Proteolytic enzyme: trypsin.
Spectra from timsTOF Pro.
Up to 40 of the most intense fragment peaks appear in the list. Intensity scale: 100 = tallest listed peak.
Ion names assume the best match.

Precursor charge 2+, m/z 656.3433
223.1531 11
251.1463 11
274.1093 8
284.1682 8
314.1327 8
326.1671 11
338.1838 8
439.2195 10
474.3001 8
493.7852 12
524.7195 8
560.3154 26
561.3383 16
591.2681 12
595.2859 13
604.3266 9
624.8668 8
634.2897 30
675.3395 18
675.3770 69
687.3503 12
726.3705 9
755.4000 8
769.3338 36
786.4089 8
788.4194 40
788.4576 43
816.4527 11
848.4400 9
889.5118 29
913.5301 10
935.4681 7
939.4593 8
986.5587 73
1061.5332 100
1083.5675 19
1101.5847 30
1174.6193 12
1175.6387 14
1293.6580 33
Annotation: 560.3154 -> y_5, 675.3395 -> y_6, 788.4194 -> y_7, 1061.5332 -> y_9, 1174.6193 -> y_10, 251.1463 -> b_2, 338.1838 -> b_3, 223.1531 -> a_2
Top candidate: HLSWLDLSANR
Certainty: 99%
Modified residues: none
Formula: C58H90N18O17
Precursor error: -0.8 ppm
Explained intensity: 28%
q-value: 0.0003
Observed mass: 1310.672 Da